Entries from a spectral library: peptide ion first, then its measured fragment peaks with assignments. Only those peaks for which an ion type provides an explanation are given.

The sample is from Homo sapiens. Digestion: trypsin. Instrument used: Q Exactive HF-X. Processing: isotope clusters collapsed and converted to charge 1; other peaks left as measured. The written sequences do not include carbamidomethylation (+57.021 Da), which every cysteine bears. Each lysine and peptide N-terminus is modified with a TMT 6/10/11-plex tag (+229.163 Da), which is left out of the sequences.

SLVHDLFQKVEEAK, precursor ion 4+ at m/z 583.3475
110.071 (0.615) = imm. H
120.081 (0.082) = imm. F
201.124 (0.032) = int DL-28
229.119 (0.018) = int DL
230.171 (0.342) = whole tag
253.094 (0.146) = int HD
376.276 (0.113) = y1
402.292 (0.057) = a2
412.278 (0.019) = b2-18
430.287 (0.314) = b2
447.314 (0.118) = y2
486.325 (0.030) = int QK
501.361 (0.080) = a3
529.356 (0.607) = b3
576.357 (0.091) = y3
633.397 (0.119) = int FQK
636.391 (0.019) = y7-18^2
638.420 (0.025) = a4
666.415 (0.266) = b4
687.389 (0.019) = y4-18
705.400 (0.110) = y4
753.447 (0.021) = a5
781.442 (1.000) = b5
804.469 (0.084) = y5
866.531 (0.062) = a6
894.526 (0.124) = b6
1013.598 (0.020) = a7
1041.595 (0.033) = b7
1161.727 (0.134) = y6
1169.655 (0.016) = b8
1272.761 (0.063) = y7-17
1289.785 (0.133) = y7
1436.854 (0.239) = y8
1526.912 (0.051) = b9
1549.938 (0.104) = y9
1647.944 (0.018) = y10-17
1664.966 (0.098) = y10
Posterior probability: 0.99

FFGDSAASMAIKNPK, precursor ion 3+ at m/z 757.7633
104.053 (0.049) = imm. M
120.081 (0.092) = imm. F
230.171 (1.000) = whole tag
349.245 (0.140) = a1
376.276 (0.193) = y1
377.240 (0.239) = b1
472.819 (0.047) = y4^2
473.330 (0.641) = y2
496.313 (0.032) = a2
524.308 (0.077) = b2
581.330 (0.032) = b3
587.373 (0.140) = y3
696.357 (0.219) = b4
765.378 (0.027) = b5-18
783.389 (0.071) = b5
836.416 (0.043) = b6-18
854.427 (0.108) = b6
925.464 (0.096) = b7
944.632 (0.084) = y4
994.485 (0.060) = b8-18
1012.496 (0.100) = b8
1057.715 (0.081) = y5
1125.525 (0.027) = b9-18
1128.753 (0.100) = y6
1143.536 (0.046) = b9
1214.574 (0.091) = b10
1259.796 (0.041) = y7
1327.658 (0.050) = b11
1346.825 (0.047) = y8
1417.865 (0.047) = y9
1488.900 (0.033) = y10
1575.928 (0.093) = y11
1656.921 (0.031) = a12
1684.919 (0.091) = b12
1747.985 (0.063) = y13
Posterior probability: 0.99

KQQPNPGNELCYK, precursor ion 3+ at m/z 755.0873
101.071 (0.049) = imm. Q
102.055 (0.049) = imm. E
155.082 (0.050) = int PG
212.104 (0.046) = int PN
230.171 (0.521) = whole tag
269.125 (0.088) = int NPG
376.277 (0.293) = y1
398.168 (0.095) = int PGNE
539.341 (0.268) = y2
559.435 (0.061) = a1
587.430 (0.160) = b1
687.494 (0.114) = a2
699.372 (0.403) = y3
715.489 (0.290) = b2
812.456 (0.193) = y4
815.552 (0.559) = a3
843.548 (0.850) = b3
940.601 (0.052) = b4
941.499 (0.082) = y5
1026.649 (0.322) = a5
1037.617 (0.080) = b5-17
1054.644 (1.000) = b5
1055.546 (0.075) = y6
1112.564 (0.093) = y7
1151.698 (0.046) = b6
1191.691 (0.054) = b7-17
1208.718 (0.116) = b7
1209.618 (0.351) = y8
1294.773 (0.043) = a8
1305.734 (0.042) = b8-17
1322.761 (0.214) = b8
1420.712 (0.065) = y10
1423.808 (0.058) = a9
1434.779 (0.043) = b9-17
1451.804 (0.183) = b9
1564.886 (0.048) = b10
Posterior probability: 0.99